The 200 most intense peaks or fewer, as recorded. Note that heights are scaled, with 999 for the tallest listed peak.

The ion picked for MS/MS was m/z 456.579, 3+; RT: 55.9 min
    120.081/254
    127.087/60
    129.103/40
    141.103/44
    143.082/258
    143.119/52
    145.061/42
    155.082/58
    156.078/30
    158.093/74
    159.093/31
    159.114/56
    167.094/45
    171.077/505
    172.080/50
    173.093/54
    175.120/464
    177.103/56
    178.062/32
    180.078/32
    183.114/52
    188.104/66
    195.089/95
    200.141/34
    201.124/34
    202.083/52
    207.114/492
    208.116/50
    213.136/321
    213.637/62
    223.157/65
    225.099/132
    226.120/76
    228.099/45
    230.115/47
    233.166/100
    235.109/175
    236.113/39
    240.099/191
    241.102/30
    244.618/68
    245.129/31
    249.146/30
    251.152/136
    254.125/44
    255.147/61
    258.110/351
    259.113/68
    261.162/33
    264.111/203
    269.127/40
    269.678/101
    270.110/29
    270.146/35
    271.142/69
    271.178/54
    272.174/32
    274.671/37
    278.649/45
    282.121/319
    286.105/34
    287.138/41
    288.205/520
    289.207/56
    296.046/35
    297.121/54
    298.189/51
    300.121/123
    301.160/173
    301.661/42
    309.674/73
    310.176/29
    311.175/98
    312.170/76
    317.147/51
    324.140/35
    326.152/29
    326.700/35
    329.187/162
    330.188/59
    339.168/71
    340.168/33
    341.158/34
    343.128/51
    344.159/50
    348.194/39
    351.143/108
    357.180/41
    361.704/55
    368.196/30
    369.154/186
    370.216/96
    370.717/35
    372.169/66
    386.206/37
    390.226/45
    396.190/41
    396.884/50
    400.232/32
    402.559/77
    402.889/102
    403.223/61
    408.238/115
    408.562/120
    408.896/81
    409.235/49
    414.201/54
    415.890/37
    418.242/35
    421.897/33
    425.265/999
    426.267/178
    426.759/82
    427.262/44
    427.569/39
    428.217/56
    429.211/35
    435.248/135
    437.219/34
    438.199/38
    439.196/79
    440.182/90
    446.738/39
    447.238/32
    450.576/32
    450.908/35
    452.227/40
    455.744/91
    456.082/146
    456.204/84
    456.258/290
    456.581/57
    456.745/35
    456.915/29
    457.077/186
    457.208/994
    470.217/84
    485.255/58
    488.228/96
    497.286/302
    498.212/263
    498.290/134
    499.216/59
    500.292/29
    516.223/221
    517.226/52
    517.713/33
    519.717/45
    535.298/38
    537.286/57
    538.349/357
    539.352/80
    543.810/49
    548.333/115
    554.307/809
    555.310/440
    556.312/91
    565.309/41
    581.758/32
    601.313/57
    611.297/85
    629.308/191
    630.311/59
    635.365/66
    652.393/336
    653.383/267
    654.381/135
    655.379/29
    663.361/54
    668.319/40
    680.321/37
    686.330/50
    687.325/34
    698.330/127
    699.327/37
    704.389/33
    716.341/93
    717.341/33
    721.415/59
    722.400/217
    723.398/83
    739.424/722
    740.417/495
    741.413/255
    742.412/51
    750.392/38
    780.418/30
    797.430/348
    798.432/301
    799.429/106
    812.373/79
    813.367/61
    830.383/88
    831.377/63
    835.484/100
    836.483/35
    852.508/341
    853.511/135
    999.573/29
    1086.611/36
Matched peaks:
* 175.120 = y1
* 288.205 = y2
* 425.265 = y3
* 213.136 = y3^2
* 538.349 = y4
* 269.678 = y4^2
* 652.393 = y5
* 326.700 = y5^2
* 739.424 = y6
* 370.216 = y6^2
* 852.508 = y7
* 426.759 = y7^2
* 999.573 = y8
* 500.292 = y8^2
* 1086.611 = y9
* 543.810 = y9^2
* 408.562 = y10^3
* 427.569 = y11^3
* 145.061 = b2
* 282.121 = b3
* 369.154 = b4
* 516.223 = b5
* 629.308 = b6
* 716.341 = b7
* 830.383 = b8
* 158.093 = y1-NH3
* 271.178 = y2-NH3
* 408.238 = y3-NH3
* 261.162 = y4-NH3^2
* 635.365 = y5-NH3
* 721.415 = y6-H2O
* 722.400 = y6-NH3
* 361.704 = y6-NH3^2
* 835.484 = y7-NH3
* 418.242 = y7-NH3^2
* 535.298 = y9-NH3^2
* 264.111 = b3-H2O
* 351.143 = b4-H2O
* 498.212 = b5-H2O
* 611.297 = b6-H2O
* 698.330 = b7-H2O
* 812.373 = b8-H2O
* 254.125 = a3
* 341.158 = a4
* 488.228 = a5
* 601.313 = a6
* 450.576 = prec-H2O^3
* 450.908 = prec-NH3^3
* 456.581 = prec^3
* 167.094 = int(GH-CO)
* 183.114 = int(LS-H2O)
* 195.089 = int(GH)
* 201.124 = int(LS)
* 202.083 = int(SN)
* 207.114 = int(SF-CO)
* 223.157 = int(LH-CO)
* 225.099 = int(HS)
* 235.109 = int(SF)
* 251.152 = int(LH)
* 348.194 = int(SFL)
* 372.169 = int(HSF)
* 452.227 = int(SNLH)
* 485.255 = int(HSFL)
* 120.081 = Imm-F
* 208.116 = int(SF-CO) iso1
* 213.637 = y3^2 iso1
* 236.113 = int(SF) iso1
* 289.207 = y2 iso1
* 370.717 = y6^2 iso1
* 408.896 = y10^3 iso1
* 409.235 = y10^3 iso2
* 426.267 = y3 iso1
* 427.262 = y7^2 iso1
* 456.915 = prec^3 iso1
* 499.216 = b5-H2O iso1
* 517.226 = b5 iso1
* 539.352 = y4 iso1
* 630.311 = b6 iso1
* 699.327 = b7-H2O iso1
* 717.341 = b7 iso1
* 723.398 = y6-NH3 iso1
* 836.483 = y7-NH3 iso1
* 853.511 = y7 iso1
Candidate peptides:
* SGHSFLSNLHLR | 99%
Modified residues: none
Monoisotopic mass: 1366.7106 Da
Matched intensity: 48%
Bond coverage: 11 of 11
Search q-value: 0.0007
Observed mass: 1366.715 Da
Stretches of unproven order: none

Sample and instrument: The material is from Homo sapiens. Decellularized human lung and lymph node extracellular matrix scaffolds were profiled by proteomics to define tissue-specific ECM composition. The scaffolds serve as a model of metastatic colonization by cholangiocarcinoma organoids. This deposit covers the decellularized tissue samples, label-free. Experimental condition: material: decellularized lung tissue. The digestion used trypsin. Data were collected with HCD fragmentation on Orbitrap Fusion Lumos.